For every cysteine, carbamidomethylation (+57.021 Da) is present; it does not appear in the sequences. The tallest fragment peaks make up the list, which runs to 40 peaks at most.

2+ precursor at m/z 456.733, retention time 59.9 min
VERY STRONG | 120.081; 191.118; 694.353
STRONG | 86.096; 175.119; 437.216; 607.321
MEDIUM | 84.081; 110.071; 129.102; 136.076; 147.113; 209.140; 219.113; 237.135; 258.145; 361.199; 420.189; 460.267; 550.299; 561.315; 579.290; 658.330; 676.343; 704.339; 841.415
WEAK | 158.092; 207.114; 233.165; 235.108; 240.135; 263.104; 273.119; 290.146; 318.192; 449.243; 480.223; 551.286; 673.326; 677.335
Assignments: 175.119: y1; 290.146: y2; 437.216: y3; 550.299: y4; 607.321: y5; 694.353: y6; 841.415: y7; 219.113: b2; 158.092: y1-NH3; 273.119: y2-NH3; 420.189: y3-NH3; 676.343: y6-H2O; 191.118: a2; 207.114: int. FS-CO; 235.108: int. FS; 240.135: int. SGL-H2O; 258.145: int. SGL; 263.104: int. FD; 86.096: Imm-L/I; 120.081: Imm-F
Best candidate: AFSGLFDR
Confidence: secure, 99%
Modified residues: none; Formula: C42H61N11O12; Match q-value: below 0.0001; Protein match: peptidylprolyl isomerase (TGME49_314100, A0A125YVV0); Neutral mass: 911.451 Da; Stretches of unproven order: none

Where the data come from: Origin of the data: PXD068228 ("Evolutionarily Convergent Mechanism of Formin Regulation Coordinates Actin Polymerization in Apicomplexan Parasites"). Material from Toxoplasma gondii ME49 was analysed. Conditions of this sample: strain: ME49; extract: in-gel tryptic digest. Proteins were proteolysed with trypsin. Recorded on Orbitrap Eclipse.